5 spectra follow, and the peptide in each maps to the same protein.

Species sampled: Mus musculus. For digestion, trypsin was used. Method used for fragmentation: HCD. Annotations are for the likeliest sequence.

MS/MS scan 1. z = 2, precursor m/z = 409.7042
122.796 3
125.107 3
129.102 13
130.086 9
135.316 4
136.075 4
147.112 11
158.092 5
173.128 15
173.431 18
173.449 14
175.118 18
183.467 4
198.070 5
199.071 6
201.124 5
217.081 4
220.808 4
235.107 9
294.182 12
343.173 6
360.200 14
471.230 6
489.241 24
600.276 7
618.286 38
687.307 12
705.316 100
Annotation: 175.118 = y1 | 360.200 = y3 | 489.241 = y4 | 618.286 = y5 | 705.316 = y6 | 201.124 = b2 | 158.092 = y1-17 | 343.173 = y3-17 | 471.230 = y4-18 | 600.276 = y5-18 | 687.307 = y6-18 | 173.128 = a2 | 199.071 = internal SE-18 | 217.081 = internal SE
Peptide call: LSEENAR
Certainty: confident
Other contenders: none found

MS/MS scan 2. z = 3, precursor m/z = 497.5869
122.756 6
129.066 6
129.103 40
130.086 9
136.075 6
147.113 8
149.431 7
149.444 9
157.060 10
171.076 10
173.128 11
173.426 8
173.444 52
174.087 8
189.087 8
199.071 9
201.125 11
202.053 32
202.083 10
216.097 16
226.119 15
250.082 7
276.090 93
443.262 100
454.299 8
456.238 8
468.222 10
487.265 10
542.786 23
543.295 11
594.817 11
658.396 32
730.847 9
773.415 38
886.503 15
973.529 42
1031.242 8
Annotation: 147.113 = y1 | 443.262 = y4 | 658.396 = y6 | 773.415 = y7 | 886.503 = y8 | 973.529 = y9 | 487.265 = y9^2+ | 594.817 = y11^2+ | 202.083 = b2 | 129.103 = y1-18 | 130.086 = y1-17 | 201.125 = y2-17 | 542.786 = y10-17^2+ | 174.087 = a2 | 171.076 = internal ST-18 | 189.087 = internal ST | 216.097 = internal SQ | 226.119 = internal PQ
Peptide call: NSTSQSLDSKPQAK
Certainty: confident
Other contenders: none found

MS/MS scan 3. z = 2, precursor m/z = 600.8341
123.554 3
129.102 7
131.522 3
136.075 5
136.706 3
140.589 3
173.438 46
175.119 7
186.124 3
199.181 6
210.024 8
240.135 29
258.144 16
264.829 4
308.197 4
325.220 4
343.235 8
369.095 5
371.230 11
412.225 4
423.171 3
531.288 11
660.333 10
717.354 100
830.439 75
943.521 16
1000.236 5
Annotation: 175.119 = y1 | 531.288 = y4 | 660.333 = y5 | 717.354 = y6 | 830.439 = y7 | 943.521 = y8 | 258.144 = b3 | 371.230 = b4 | 240.135 = b3-18 | 343.235 = a4
Peptide call: GSLLLGEVQER
Certainty: confident
Other contenders: none found

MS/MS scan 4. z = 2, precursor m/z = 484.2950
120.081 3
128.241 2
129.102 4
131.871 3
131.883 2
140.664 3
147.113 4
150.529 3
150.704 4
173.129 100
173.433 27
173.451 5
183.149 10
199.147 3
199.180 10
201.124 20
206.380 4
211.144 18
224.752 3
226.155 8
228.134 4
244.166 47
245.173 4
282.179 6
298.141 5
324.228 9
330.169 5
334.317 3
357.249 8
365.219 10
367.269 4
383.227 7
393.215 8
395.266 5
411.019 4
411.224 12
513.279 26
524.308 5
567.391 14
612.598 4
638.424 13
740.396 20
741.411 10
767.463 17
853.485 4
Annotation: 147.113 = y1 | 244.166 = y2 | 357.249 = y3 | 567.391 = y5 | 638.424 = y6 | 767.463 = y7 | 201.124 = b2 | 330.169 = b3 | 129.102 = y1-18 | 226.155 = y2-18 | 173.129 = a2 | 183.149 = internal PI-28 | 211.144 = internal PI | 282.179 = internal API | 298.141 = internal EAP | 324.228 = internal PII | 395.266 = internal APII | 411.224 = internal LEAP
Peptide call: SLEAPIIPK
Certainty: confident
Other contenders: none found

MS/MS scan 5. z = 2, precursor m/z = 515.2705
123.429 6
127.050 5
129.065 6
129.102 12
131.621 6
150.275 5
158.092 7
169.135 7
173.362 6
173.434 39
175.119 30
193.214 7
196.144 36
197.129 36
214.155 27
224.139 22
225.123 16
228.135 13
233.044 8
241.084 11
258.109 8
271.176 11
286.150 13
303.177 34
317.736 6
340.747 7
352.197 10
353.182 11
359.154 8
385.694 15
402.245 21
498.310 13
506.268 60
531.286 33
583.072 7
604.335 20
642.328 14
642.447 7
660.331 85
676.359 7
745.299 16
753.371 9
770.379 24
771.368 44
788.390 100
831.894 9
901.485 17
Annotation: 175.119 = y1 | 303.177 = y2 | 402.245 = y3 | 531.286 = y4 | 660.331 = y5 | 788.390 = y6 | 158.092 = y1-17 | 286.150 = y2-17 | 770.379 = y6-18 | 771.368 = y6-17 | 385.694 = y6-18^2+ | 224.139 = b2-18 | 225.123 = b2-17 | 352.197 = b3-18 | 353.182 = b3-17 | 214.155 = a2 | 506.268 = p-18^2+ | 228.135 = internal VQ | 258.109 = internal QE
Peptide call: QLQEEVQR
Certainty: confident
Other contenders: none found

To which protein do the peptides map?
RIMS-binding protein 3 (Rimbp3, Q3V0F0).